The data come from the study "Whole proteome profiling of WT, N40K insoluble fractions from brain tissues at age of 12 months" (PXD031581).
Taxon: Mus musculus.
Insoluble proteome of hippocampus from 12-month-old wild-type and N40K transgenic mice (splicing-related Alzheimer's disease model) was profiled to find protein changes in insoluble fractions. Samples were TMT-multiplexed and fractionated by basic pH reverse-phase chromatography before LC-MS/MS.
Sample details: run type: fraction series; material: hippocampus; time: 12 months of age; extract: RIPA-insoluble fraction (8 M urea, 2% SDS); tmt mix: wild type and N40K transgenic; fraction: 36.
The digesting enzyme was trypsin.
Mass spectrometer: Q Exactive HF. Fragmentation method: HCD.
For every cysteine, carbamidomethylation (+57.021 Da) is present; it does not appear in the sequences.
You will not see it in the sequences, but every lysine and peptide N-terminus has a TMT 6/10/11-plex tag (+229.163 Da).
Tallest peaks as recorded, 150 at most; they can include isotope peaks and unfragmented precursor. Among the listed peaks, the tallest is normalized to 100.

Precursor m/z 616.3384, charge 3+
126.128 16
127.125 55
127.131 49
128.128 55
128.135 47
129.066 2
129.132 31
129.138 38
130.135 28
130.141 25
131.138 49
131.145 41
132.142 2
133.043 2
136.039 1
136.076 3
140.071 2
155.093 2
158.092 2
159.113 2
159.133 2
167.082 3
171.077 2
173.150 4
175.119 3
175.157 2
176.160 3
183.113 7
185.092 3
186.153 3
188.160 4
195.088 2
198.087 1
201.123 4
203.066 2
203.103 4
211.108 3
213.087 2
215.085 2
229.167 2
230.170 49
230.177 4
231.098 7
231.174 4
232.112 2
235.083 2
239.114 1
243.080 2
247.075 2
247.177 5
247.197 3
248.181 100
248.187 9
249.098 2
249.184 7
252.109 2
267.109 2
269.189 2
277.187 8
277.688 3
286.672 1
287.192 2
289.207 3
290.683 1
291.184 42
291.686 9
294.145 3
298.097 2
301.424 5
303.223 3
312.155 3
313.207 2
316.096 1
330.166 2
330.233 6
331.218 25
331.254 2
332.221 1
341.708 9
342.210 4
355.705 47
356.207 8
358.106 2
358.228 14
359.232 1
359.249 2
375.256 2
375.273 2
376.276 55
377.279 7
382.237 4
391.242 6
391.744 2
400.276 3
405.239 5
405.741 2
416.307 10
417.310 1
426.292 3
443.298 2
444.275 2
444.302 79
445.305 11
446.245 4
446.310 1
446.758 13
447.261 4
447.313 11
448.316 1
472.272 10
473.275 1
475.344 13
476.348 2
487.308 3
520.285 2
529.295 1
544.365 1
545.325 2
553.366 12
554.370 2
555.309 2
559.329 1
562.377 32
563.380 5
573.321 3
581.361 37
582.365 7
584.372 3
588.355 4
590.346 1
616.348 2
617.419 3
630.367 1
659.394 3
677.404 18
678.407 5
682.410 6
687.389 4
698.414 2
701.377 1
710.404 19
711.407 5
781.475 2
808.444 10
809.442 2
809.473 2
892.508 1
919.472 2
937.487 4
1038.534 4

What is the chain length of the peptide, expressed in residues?
A total of 12 residues.

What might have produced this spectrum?
  TIHEVTEMDSVK, near certain, 99%

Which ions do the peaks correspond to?
444.302 (b(2)); 127.125 (tag reporter); 128.128 (tag reporter); 376.276 (y(1)); 131.138 (tag reporter); 230.170 (whole tag); 127.131 (tag reporter); 128.135 (tag reporter); 355.705 (b(4)²⁺); 291.184 (b(3)²⁺); 131.145 (tag reporter); 129.138 (tag reporter); 581.361 (b(3)); 562.377 (y(3)); 129.132 (tag reporter); 130.135 (tag reporter); 130.141 (tag reporter); 331.218 (b(1)); 710.404 (b(4)); 677.404 (y(4)); 126.128 (tag reporter); 446.758 (b(6)-H2O²⁺); 475.344 (y(2)); 553.366 (a(3)); 445.305 (b(2) isotope); 416.307 (a(2)); 808.444 (y(5)); 291.686 (b(3)²⁺ isotope); 356.207 (b(4)²⁺ isotope); 183.113 (internal VT-H2O); 377.279 (y(1) isotope); 231.098 (internal TE); 582.365 (b(3) isotope); 682.410 (a(4)); 563.380 (y(3) isotope); 405.239 (b(5)²⁺); 678.407 (y(4) isotope); 711.407 (b(4) isotope); 203.103 (internal TE-CO); 201.123 (internal VT); 231.174 (whole tag isotope); 937.487 (y(6)); 447.261 (b(6)-H2O²⁺ isotope); 1038.534 (y(7)); 426.292 (b(2)-H2O); 659.394 (y(4)-H2O); 312.155 (internal EVT-H2O); 303.223 (a(1)); 267.109 (internal HE); 554.370 (a(3) isotope); 249.098 (internal HE-H2O); 330.166 (internal EVT); 213.087 (internal TE-H2O); 132.142 (tag reporter isotope); 247.075 (internal MD); 809.473 (b(5)); 405.741 (b(5)²⁺ isotope); 203.066 (internal DS); 520.285 (b(7)²⁺); 809.442 (y(5) isotope); 359.249 (y(1)-NH3); 476.348 (y(2) isotope); 781.475 (a(5)); 919.472 (y(6)-H2O); 332.221 (b(1) isotope); 892.508 (b(6)-H2O); 544.365 (y(3)-H2O); 446.310 (b(2) 2nd isotope); 239.114 (internal HE-CO); 417.310 (a(2) isotope)

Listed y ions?
y1, y2, y3, y4, y5, y6 and y7.

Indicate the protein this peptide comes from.
Epiplakin (Eppk1, Q8R0W0), residues 2729 to 2740.

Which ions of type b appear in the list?
b1, b2, b3, b4, b5 and b7.